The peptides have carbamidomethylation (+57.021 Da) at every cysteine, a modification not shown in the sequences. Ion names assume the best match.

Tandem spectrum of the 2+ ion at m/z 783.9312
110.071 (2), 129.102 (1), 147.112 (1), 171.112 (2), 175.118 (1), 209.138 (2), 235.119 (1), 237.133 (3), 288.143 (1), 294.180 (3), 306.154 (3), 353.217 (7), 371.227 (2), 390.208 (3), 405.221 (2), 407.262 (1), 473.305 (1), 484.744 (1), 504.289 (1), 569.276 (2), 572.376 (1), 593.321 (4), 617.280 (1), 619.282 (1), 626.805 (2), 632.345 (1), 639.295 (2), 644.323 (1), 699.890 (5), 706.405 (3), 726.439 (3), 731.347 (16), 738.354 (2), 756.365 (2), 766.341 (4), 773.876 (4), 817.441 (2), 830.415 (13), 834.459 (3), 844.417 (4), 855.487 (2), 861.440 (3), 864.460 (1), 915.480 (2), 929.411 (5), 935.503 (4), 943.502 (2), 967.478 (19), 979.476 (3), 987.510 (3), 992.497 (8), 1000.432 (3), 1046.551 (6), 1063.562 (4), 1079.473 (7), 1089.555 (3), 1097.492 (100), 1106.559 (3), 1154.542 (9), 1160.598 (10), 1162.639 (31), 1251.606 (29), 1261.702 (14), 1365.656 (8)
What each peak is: 147.112 = y1 +K; 294.180 = y2 +F; 407.262 = y3 +I; 593.321 = y5 +GE; 706.405 = y6 +L; 834.459 = y7 +Q; 935.503 = y8 +T; 1063.562 = y9 +Q; 1162.639 = y10 +V; 1261.702 = y11 +V; 699.890 = y12^2 +H; 306.154 = b3 +APH; 405.221 = b4 +V; 504.289 = b5 +V; 632.345 = b6 +Q; 861.440 = b8 +TQ; 1160.598 = b11 +LGE; 129.102 = y1-18; 817.441 = y7-17; 1046.551 = y9-17; 288.143 = b3-18; 844.417 = b8-17; 110.071 = immonium H
Best match: APHVVQTQLGEIFK, confident
Chemical formula: C72H115N19O20 | Calculated mass: 1565.8566 Da | Error: -5.6 ppm | Backbone bonds with an ion: 11 of 13 | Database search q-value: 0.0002 | Source protein: Importin N-terminal domain-containing protein (PPAR00522_LOCUS12286, A0A7S0V0E3) | Position in protein: 104-117 | Observed mass: 1565.848 Da | Order not shown by the fragments: A1-P2, G10-E11

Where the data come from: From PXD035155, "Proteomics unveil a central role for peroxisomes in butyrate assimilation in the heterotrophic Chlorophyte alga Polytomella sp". Species of origin: Polytomella sp. SAG 198.80. Total cell proteins stacked in 12% SDS-PAGE, in-gel trypsin digestion; nanoLC-MS/MS on Ultimate 3000 RSLCnano with C18 column (80 min gradient) and Q Exactive HF; label-free MS1 quantification. Recorded for this sample: strain: SAG 198.80; material: cells; medium: HAP medium with acetate (1 gC/L); time: exponential growth phase. Proteins were cut into peptides with trypsin. MS used: Q Exactive HF.